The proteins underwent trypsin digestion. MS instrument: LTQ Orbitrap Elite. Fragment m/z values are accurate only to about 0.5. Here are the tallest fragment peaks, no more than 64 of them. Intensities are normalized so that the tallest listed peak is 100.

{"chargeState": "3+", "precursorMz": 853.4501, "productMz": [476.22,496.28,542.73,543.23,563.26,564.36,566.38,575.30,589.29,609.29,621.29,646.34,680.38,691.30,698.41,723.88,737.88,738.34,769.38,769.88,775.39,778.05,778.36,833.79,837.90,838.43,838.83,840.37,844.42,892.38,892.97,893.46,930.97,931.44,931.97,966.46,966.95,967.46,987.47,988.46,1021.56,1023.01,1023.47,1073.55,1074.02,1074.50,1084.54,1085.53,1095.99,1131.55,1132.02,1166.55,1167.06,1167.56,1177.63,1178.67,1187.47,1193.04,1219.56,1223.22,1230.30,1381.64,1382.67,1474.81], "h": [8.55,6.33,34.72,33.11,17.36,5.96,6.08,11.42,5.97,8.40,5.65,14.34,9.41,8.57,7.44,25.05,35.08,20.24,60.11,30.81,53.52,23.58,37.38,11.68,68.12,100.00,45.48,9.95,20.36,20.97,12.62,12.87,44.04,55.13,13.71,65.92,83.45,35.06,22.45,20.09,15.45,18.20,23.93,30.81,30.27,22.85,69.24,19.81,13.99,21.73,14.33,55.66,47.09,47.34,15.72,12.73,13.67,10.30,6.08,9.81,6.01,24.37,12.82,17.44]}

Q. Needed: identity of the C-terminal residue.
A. That is arginine (R).

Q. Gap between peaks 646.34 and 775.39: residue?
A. A residue mass of 129.04, that of glutamate (E), matches the observed gap of 129.05.

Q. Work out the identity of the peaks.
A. 575.30 y5 | 646.34 y6 +A | 775.39 y7 +E | 987.47 y9 +PD | 1084.54 y10 +P | 542.73 y10 2+ | 1381.64 y13 +PSL | 691.30 y13 2+ | 769.38 y14 2+ +R | 838.43 y15 2+ +H | 931.44 y16 2+ +W | 621.29 y16 3+ | 966.95 y17 2+ +A | 1023.47 y18 2+ +L | 1073.55 y19 2+ +T | 1131.55 y20 2+ +D | 1166.55 y21 2+ +A | 778.36 y21 3+ | 1223.22 y22 2+ +L | 698.41 b7 | 1021.56 b9 +WH | 1177.63 b10 +R | 589.29 b10 2+ | 1474.81 b13 +PSL | 737.88 b13 2+ | 892.38 b16 2+ +PPD | 1193.04 b22 2+ | 496.28 b5-H2O | 609.29 b6-H2O | 680.38 b7-H2O | 1085.53 y10 isotope | 1178.67 b10 isotope | 1382.67 y13 isotope

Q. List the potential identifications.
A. LLADTLAWHRPSLPPDEAGLTER
Conf.: secure, 99%

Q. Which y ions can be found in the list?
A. y5, y6, y7, y9, y10, y13, y14, y15, y16, y17, y18, y19, y20, y21 and y22.